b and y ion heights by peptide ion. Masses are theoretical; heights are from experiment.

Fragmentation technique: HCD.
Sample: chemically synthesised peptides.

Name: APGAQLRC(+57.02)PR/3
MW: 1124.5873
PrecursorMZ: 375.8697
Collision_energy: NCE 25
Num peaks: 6
169.097 3 b2
175.119 1 y1
415.227 1 y6^2+
450.745 7 y7^2+
479.256 100 y8^2+
527.782 45 y9^2+

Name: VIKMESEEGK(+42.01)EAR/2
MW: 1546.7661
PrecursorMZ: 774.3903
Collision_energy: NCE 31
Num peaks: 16
213.160 7 b2
246.156 9 y2
341.255 3 b3
375.199 2 y3
472.295 12 b4
601.338 8 b5
602.326 13 y5
668.314 100 y11^2+
724.856 12 y12^2+
731.368 15 y6
860.411 11 y7
947.443 46 y8
1076.485 58 y9
1207.526 80 y10
1302.625 2 b11
1335.621 29 y11

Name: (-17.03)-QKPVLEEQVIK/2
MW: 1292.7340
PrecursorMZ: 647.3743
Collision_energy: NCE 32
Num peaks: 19
147.113 43 y1
240.134 81 b2
260.197 37 y2
337.187 13 b3
359.265 11 y3
436.255 34 b4
487.324 10 y4
527.811 100 y9^2+
549.340 22 b5
616.366 23 y5
678.382 11 b6
745.409 55 y6
807.425 7 b7
858.493 92 y7
935.483 18 b8
957.562 22 y8
1034.552 23 b9
1054.614 66 y9
1147.636 7 b10

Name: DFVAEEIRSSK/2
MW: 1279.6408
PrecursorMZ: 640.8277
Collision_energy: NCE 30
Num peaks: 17
147.113 6 y1
263.103 92 b2
321.177 3 y3
362.171 41 b3
424.727 3 y7^2+
433.208 8 b4
460.246 17 y8^2+
477.278 11 y4
509.780 43 y9^2+
562.251 3 b5
583.314 17 y10^2+
590.362 15 y5
719.405 21 y6
848.447 40 y7
919.484 100 y8
1018.553 21 y9
1134.543 3 b10

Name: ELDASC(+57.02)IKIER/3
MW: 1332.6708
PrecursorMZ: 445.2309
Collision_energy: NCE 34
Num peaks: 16
175.119 39 y1
243.134 5 b2
273.174 5 y4^2+
304.162 18 y2
329.716 5 y5^2+
409.731 41 y6^2+
417.246 46 y3
453.247 100 y7^2+
488.766 49 y8^2+
545.341 100 y4
546.279 65 y9^2+
602.821 1 y10^2+
658.425 64 y5
818.455 32 y6
905.487 33 y7
976.524 3 y8

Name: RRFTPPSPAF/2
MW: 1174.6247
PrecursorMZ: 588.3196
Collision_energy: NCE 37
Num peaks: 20
166.086 31 y1
237.123 27 y2
313.210 9 b2
329.693 11 b5^2+
334.176 100 y3
378.219 38 b6^2+
421.208 7 y4
421.735 49 b7^2+
460.278 4 b3
470.262 30 b8^2+
505.780 37 b9^2+
518.261 12 y5
561.326 5 b4
615.314 79 y6
658.378 4 b5
755.431 8 b6
842.463 8 b7
939.516 3 b8
1010.553 3 b9
1019.531 2 y9

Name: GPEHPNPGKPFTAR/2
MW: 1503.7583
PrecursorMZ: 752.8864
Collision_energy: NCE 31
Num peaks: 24
155.081 4 b2
175.119 6 y1
246.156 1 y2
284.124 2 b3
347.204 1 y3
421.183 34 b4
437.251 4 y8^2+
494.272 4 y4
518.236 3 b5
542.799 7 y10^2+
591.325 16 y5
611.328 17 y11^2+
632.279 11 b6
675.849 2 y12^2+
719.420 3 y6
724.376 3 y13^2+
776.441 2 y7
873.494 31 y8
914.448 4 b9
987.537 11 y9
1084.590 100 y10
1221.649 3 y11
1330.654 2 b13
1350.691 3 y12

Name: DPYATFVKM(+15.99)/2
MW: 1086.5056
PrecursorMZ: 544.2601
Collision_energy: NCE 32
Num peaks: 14
166.053 51 y1
213.087 71 b2
294.148 100 y2
376.150 51 b3
393.217 38 y3
447.187 26 b4
486.747 17 y8^2+
540.285 30 y4
548.235 11 b5
641.333 61 y5
695.304 4 b6
712.370 61 y6
794.372 7 b7
875.433 35 y7